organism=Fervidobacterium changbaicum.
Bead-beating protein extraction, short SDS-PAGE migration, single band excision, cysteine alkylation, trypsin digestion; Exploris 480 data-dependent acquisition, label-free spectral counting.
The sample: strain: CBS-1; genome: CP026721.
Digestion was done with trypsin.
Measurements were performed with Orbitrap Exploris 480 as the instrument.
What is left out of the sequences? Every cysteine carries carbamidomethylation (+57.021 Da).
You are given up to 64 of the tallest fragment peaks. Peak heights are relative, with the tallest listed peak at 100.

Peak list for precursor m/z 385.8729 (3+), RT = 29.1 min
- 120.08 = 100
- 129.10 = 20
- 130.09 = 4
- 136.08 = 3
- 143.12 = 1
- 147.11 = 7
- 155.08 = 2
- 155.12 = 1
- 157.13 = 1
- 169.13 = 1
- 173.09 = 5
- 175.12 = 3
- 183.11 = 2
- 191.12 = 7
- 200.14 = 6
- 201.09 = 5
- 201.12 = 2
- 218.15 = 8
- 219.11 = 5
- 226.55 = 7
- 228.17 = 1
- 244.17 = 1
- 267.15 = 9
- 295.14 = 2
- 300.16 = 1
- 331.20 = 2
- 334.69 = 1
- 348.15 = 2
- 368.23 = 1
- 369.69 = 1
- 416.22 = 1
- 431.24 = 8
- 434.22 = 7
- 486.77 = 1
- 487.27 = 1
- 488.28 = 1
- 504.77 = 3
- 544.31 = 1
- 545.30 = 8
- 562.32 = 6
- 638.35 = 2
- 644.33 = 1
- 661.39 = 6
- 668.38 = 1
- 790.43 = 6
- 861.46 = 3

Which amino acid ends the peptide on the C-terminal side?
Lysine, i.e. K.

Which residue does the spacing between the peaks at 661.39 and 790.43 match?
Peak-to-peak difference 129.04; matches glutamate (E), residue mass 129.04.

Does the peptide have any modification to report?
None.

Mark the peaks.
120.08: imm. F
129.10: y1-H2O
267.15: a2
431.24: y8^2
218.15: y2
191.12: int(FA-CO)
147.11: y1
434.22: y4
200.14: y2-H2O
562.32: y5
661.39: y6
790.43: y7
219.11: int(FA)
173.09: int(AE-CO)
201.09: int(AE)
130.09: y1-NH3
861.46: y8
504.77: y9^2
331.20: y6^2
348.15: int(FAE)
295.14: b2
201.12: y2-NH3
416.22: y4-H2O
228.17: int(VK)
544.31: y5-H2O
300.16: int(AEV)

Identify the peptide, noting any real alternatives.
1. FFAEVKSEAK, probability 99%

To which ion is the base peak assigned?
m/z 120.08 is labelled imm. F, which refers to the immonium ion of phenylalanine.

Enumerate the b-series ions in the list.
b2.

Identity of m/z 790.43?
m/z 790.43: y7, the last 7 residues (EVKSEAK), charge 1+.